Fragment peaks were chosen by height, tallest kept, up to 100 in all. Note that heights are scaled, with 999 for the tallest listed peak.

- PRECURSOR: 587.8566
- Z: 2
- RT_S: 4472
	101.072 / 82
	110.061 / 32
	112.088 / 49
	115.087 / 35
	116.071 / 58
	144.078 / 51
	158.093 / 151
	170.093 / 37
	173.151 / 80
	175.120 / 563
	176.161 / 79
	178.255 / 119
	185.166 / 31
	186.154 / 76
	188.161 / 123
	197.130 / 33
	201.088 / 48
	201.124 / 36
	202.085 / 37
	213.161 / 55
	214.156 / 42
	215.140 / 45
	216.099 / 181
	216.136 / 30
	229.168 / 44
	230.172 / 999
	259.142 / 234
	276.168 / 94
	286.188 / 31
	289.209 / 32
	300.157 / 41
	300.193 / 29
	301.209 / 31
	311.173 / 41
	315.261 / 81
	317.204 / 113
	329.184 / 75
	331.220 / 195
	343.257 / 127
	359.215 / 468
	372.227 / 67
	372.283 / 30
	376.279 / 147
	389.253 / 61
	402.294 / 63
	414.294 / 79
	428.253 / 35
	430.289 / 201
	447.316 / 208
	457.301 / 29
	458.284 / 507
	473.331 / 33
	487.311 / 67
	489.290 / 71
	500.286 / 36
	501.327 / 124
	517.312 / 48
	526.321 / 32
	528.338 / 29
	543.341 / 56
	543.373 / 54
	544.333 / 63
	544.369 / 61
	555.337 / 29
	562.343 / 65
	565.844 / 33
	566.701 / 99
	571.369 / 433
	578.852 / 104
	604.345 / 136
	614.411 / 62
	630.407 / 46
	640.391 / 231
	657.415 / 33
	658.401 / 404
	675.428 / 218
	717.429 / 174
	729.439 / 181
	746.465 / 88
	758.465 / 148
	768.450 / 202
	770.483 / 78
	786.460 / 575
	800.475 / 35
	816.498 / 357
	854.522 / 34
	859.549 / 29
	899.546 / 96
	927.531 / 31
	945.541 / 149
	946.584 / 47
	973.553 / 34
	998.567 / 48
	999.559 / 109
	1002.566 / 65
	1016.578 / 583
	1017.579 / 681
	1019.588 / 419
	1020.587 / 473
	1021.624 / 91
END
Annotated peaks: 101.072 [imm Q]; 112.088 [imm R-NH3]; 158.093 [y1-NH3]; 175.120 [y1]; 185.166 [int. VL-CO]; 197.130 [int. IT-H2O]; 201.124 [int. LS]; 213.161 [int. VL]; 215.140 [int. IT]; 216.099 [int. SQ]; 230.172 [intact tag]; 259.142 [y2-NH3]; 276.168 [y2]; 300.193 [int. VLS]; 311.173 [int. LSQ-H2O]; 329.184 [int. LSQ]; 331.220 [a1]; 359.215 [b1]; 372.227 [y3-NH3]; 389.253 [y3]; 428.253 [int. VLSQ]; 430.289 [a2]; 458.284 [b2]; 500.286 [y4-NH3]; 517.312 [y4]; 543.373 [a3]; 571.369 [b3]; 578.852 [parent-H2O²⁺]; 604.345 [y5]; 630.407 [a4]; 640.391 [b4-H2O]; 658.401 [b4]; 717.429 [y6]; 758.465 [a5]; 768.450 [b5-H2O]; 786.460 [b5]; 816.498 [y7]; 899.546 [b6]
First choice: [TMT6plex]-EVLSQITR
Posterior probability: 99%
Modifications: a TMT 6/10/11-plex tag on the N-terminus; Calculated mass: 1173.6920 Da; Precursor error: +5.6 ppm; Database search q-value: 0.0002; From protein: Nuclease SbcCD subunit C (Dhaf_0760, B8FW38); Taxon: Desulfitobacterium hafniense; Measured neutral mass: 1173.699 Da; Order taken from the database: none

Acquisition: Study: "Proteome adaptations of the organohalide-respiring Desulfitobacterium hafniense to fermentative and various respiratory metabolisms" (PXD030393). Sample origin: Desulfitobacterium hafniense DCB-2. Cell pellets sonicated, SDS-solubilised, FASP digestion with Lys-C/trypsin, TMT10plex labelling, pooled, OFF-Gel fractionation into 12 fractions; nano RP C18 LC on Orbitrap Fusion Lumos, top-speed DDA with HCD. Conditions of this sample: strain: DCB-2; material: cells; extract: OFF-Gel peptide fraction; fraction: 07. The peptides result from digestion with trypsin. Instrument = Orbitrap Fusion Lumos; fragmentation = HCD.